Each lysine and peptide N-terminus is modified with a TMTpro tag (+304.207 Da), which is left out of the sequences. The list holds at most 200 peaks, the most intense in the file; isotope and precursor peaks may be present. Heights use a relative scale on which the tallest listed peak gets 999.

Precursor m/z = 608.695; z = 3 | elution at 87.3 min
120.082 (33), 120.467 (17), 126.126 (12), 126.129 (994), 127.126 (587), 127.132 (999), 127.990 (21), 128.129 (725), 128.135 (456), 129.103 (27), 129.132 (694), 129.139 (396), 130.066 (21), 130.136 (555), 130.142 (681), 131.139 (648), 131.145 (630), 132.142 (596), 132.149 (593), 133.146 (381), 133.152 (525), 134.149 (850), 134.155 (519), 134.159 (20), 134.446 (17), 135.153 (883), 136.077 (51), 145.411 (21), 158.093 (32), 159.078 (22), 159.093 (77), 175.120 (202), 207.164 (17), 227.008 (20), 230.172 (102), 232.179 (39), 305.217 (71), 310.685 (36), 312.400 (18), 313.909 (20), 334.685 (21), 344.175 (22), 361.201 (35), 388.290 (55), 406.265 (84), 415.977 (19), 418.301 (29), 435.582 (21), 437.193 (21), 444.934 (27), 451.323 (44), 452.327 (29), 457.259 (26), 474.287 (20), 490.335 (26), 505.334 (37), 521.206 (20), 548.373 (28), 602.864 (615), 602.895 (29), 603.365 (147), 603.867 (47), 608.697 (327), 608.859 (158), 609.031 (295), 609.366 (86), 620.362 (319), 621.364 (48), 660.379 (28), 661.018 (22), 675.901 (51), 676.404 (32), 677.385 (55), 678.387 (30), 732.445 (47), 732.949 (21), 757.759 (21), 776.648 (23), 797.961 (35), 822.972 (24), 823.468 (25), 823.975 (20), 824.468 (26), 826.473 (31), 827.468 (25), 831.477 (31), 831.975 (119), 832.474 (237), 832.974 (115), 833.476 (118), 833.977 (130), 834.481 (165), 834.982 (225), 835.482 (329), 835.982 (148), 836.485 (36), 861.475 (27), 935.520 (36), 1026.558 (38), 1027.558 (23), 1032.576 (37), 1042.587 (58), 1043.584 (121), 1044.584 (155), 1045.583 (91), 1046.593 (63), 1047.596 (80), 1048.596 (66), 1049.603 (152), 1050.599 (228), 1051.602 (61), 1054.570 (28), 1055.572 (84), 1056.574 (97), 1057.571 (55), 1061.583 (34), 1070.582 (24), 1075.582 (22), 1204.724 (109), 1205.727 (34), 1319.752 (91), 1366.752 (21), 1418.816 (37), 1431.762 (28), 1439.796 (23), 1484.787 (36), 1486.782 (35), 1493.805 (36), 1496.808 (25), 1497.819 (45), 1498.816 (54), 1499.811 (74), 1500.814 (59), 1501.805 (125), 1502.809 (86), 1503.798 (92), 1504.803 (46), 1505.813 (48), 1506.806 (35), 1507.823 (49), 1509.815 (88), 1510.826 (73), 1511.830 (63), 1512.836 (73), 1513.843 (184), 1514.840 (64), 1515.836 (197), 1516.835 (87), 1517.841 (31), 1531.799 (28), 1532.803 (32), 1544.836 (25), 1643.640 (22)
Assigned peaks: 175.120 is y1 +R | 361.201 is y2 +W | 474.287 is y3 +L | 1204.724 is y8 | 602.864 is y8^2 | 1319.752 is y9 +D | 660.379 is y9^2 | 1418.816 is y10 +V | 406.265 is b1 +T | 505.334 is b2 +V | 620.362 is b3 +D | 677.385 is b4 +G | 861.475 is b6 +PS | 675.901 is b8^2 +GK | 732.445 is b9^2 +L | 158.093 is y1-NH3 | 344.175 is y2-NH3 | 457.259 is y3-NH3 | 833.476 is a6 | 608.697 is parent^3 | 159.093 is immonium W | 305.217 is whole tag | 126.126 is reporter ion | 126.129 is reporter ion | 127.126 is reporter ion | 127.132 is reporter ion | 128.129 is reporter ion | 128.135 is reporter ion | 129.132 is reporter ion | 129.139 is reporter ion | 130.136 is reporter ion | 130.142 is reporter ion | 131.139 is reporter ion | 131.145 is reporter ion | 132.142 is reporter ion | 132.149 is reporter ion | 133.146 is reporter ion | 133.152 is reporter ion | 134.149 is reporter ion | 134.155 is reporter ion | 134.159 is reporter ion | 135.153 is reporter ion | 603.365 is y8^2 isotope | 603.867 is y8^2 2nd isotope | 609.031 is parent^3 isotope | 609.366 is parent^3 2nd isotope | 621.364 is b3 isotope | 676.404 is b8^2 isotope | 678.387 is b4 isotope | 732.949 is b9^2 isotope | 1205.727 is y8 isotope
Shortlist:
* TVDGPSGKLWR - firm
Share of listed intensity explained: 71% | Neutral mass: 1823.063 Da | Order not shown by the fragments: P5-S6, G7-K8

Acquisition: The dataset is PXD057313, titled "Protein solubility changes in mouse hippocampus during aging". This sample is of Mus musculus origin. The study examines how protein solubility changes in the mouse hippocampus during aging, profiling soluble and insoluble protein fractions. Samples from different ages and fractions were labelled with 18-plex TMT, pooled, and fractionated by basic pH reverse phase chromatography, so each run holds all conditions. Recorded for this sample: run type: fraction series; material: hippocampus; fraction: 13. The proteins underwent trypsin digestion. Instrument = Orbitrap Exploris 480; fragmentation = HCD.